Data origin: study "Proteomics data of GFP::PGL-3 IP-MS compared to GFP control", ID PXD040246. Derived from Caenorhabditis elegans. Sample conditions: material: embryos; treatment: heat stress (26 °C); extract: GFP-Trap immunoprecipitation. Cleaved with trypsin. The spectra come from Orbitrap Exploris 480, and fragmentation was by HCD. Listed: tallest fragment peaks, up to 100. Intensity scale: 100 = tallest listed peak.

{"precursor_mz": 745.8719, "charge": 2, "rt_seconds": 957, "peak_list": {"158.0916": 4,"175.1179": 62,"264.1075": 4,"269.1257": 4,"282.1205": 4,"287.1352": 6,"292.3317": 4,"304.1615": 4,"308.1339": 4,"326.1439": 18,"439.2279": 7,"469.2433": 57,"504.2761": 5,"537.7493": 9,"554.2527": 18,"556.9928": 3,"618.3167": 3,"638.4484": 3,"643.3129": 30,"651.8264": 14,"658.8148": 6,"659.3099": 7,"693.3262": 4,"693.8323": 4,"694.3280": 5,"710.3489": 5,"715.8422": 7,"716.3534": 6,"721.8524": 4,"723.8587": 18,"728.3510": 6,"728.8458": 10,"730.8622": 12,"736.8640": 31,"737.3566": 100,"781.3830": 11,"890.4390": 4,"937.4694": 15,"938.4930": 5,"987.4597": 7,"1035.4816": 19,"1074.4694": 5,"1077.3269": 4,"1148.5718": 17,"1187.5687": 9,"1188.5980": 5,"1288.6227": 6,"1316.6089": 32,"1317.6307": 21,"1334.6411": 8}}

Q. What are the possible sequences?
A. {"STHLDRYNSIER": 0.99}

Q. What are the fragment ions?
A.
ion	m/z
y1	175.1179
y2	304.1615
y4	504.2761
y5	618.3167
y6	781.3830
y7^2+	469.2433
y10^2+	651.8264
b3	326.1439
b4	439.2279
b5	554.2527
b6	710.3489
b8	987.4597
b9^2+	537.7493
b10	1187.5687
b11	1316.6089
b11^2+	658.8148
y1-17	158.0916
y2-17	287.1352
y8-17	1035.4816
y9-17	1148.5718
y10-17^2+	643.3129
y11-17^2+	693.8323
b3-18	308.1339
b6-17	693.3262
a11	1288.6227
precursor-18^2+	736.8640
precursor-17^2+	737.3566
y11-17^2+ M+1	694.3280

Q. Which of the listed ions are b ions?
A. b3, b4, b5, b6, b8, b9, b10 and b11.

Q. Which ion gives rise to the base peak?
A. m/z 737.3566 = precursor-17^2+; the whole peptide after loss of ammonia.

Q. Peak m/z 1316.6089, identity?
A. m/z: 1316.6089 | Ion: b11 | Description: the first 11 residues (STHLDRYNSIE), charge 1+